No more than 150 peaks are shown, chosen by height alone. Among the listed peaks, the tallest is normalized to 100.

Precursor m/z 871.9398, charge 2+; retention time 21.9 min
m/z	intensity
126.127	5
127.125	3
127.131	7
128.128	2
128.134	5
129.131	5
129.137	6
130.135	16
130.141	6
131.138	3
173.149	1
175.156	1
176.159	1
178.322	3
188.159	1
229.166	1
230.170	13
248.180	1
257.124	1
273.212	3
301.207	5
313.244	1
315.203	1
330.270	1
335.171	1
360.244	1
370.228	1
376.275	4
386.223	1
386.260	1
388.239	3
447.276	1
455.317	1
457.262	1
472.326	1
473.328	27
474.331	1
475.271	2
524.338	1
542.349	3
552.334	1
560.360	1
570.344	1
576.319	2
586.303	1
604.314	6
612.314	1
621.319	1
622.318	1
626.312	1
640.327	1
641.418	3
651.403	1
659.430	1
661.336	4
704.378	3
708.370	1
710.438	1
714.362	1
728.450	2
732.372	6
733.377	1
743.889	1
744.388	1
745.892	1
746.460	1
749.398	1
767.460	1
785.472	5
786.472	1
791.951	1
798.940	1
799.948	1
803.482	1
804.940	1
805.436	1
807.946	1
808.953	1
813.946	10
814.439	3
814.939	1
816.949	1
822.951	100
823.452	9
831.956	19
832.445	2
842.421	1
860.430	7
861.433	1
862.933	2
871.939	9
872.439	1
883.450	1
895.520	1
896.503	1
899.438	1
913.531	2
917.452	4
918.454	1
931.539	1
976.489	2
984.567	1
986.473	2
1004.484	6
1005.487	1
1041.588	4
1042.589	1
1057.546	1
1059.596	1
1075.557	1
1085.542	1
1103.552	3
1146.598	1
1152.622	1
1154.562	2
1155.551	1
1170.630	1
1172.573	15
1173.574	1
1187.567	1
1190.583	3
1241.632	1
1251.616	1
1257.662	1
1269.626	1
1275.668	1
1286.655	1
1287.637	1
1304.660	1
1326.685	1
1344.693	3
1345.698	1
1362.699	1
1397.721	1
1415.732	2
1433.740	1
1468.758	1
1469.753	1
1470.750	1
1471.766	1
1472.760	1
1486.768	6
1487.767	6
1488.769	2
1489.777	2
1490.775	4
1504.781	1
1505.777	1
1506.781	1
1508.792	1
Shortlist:
* [+229.1629]-ASSEGAQGSVS[+79.9663]PK[+229.1629] - 99%
Bond coverage: 12 of 12
Protein: LIM domain-binding protein 3 (Ldb3, Q9JKS4)
Residues: 169-181
Organism: Mus musculus
Residues whose order the peaks leave open: none
Peak annotations: 376.275 -> y1; 473.328 -> y2; 640.327 -> y3; 883.450 -> y6; 301.207 -> b1; 388.239 -> b2; 475.271 -> b3; 604.314 -> b4; 661.336 -> b5; 732.372 -> b6; 860.430 -> b7; 917.452 -> b8; 1004.484 -> b9; 1103.552 -> b10; 455.317 -> y2-H2O; 542.349 -> y3-H3PO4; 622.318 -> y3-H2O; 641.418 -> y4-H3PO4; 728.450 -> y5-H3PO4; 785.472 -> y6-H3PO4; 913.531 -> y7-H3PO4; 984.567 -> y8-H3PO4; 1041.588 -> y9-H3PO4; 1170.630 -> y10-H3PO4; 1257.662 -> y11-H3PO4; 1344.693 -> y12-H3PO4; 370.228 -> b2-H2O; 457.262 -> b3-H2O; 586.303 -> b4-H2O; 714.362 -> b6-H2O; 842.421 -> b7-H2O; 899.438 -> b8-H2O; 986.473 -> b9-H2O; 1085.542 -> b10-H2O; 1172.573 -> b11-H3PO4; 1269.626 -> b12-H3PO4; 273.212 -> a1; 360.244 -> a2; 447.276 -> a3; 576.319 -> a4; 704.378 -> a6; 976.489 -> a9; 1075.557 -> a10; 822.951 -> precursor-H3PO4²⁺; 862.933 -> precursor-H2O²⁺; 871.939 -> precursor²⁺; 257.124 -> int. GAQ; 230.170 -> intact tag; 126.127 -> reporter ion; 127.125 -> reporter ion; 127.131 -> reporter ion; 128.128 -> reporter ion; 128.134 -> reporter ion; 129.131 -> reporter ion; 129.137 -> reporter ion; 130.135 -> reporter ion; 130.141 -> reporter ion; 131.138 -> reporter ion; 474.331 -> y2 isotope; 733.377 -> b6 isotope; 786.472 -> y6-H3PO4 isotope; 823.452 -> precursor-H3PO4²⁺ isotope; 861.433 -> b7 isotope; 872.439 -> precursor²⁺ isotope; 918.454 -> b8 isotope; 1005.487 -> b9 isotope; 1042.589 -> y9-H3PO4 isotope; 1173.574 -> b11-H3PO4 isotope; 1345.698 -> y12-H3PO4 isotope

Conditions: Species of origin: Mus musculus. Experimental condition: strain: C57BL/6J; material: quadriceps muscle; extract: TiO2 phosphopeptide enrichment (acetyl-lysine flow-through); sex: female; mixed groups: young, aged, aged + Corylin, pooled reference. Enzyme: trypsin. Analysis was carried out on Orbitrap Fusion Lumos.